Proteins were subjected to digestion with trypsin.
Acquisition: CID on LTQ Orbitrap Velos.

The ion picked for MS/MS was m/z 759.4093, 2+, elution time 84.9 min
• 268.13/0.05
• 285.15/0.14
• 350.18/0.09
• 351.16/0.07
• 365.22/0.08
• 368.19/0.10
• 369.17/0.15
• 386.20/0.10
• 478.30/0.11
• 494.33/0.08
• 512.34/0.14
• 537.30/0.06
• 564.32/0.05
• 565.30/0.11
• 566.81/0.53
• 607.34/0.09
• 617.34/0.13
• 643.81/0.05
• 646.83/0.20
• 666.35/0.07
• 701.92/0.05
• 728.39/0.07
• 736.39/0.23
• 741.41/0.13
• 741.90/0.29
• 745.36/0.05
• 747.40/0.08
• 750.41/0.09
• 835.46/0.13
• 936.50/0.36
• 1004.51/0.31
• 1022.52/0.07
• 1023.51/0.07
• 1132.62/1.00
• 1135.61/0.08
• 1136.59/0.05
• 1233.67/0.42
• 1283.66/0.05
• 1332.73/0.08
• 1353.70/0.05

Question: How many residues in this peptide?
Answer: Residues: 14.

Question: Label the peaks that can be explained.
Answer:
m/z 1132.62: y10
m/z 566.81: y10(2+)
m/z 1233.67: y11
m/z 936.50: y8
m/z 736.39: y6
m/z 369.17: b4-NH3
m/z 285.15: b3
m/z 835.46: y7
m/z 617.34: y11(2+)
m/z 565.30: b6-NH3
m/z 478.30: y4
m/z 386.20: b4
m/z 368.19: b4-H2O
m/z 750.41: parent-H2O(2+)
m/z 607.34: y5
m/z 1332.73: y12
m/z 365.22: y3
m/z 1022.52: b10-H2O
m/z 1353.70: b13-H2O
m/z 268.13: b3-NH3
m/z 564.32: b6-H2O

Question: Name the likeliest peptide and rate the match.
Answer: QGVTPVTVEELFAK
Chance of being right: 0.99
Close rivals: none in contention

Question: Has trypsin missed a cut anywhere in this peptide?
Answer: Zero.

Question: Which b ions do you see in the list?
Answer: b3 and b4.

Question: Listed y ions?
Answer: y3, y4, y5, y6, y7, y8, y10, y11 and y12.

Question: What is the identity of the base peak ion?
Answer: The ion observed at m/z 1132.62 is y10. It represents the last 10 residues (PVTVEELFAK), charge 1+.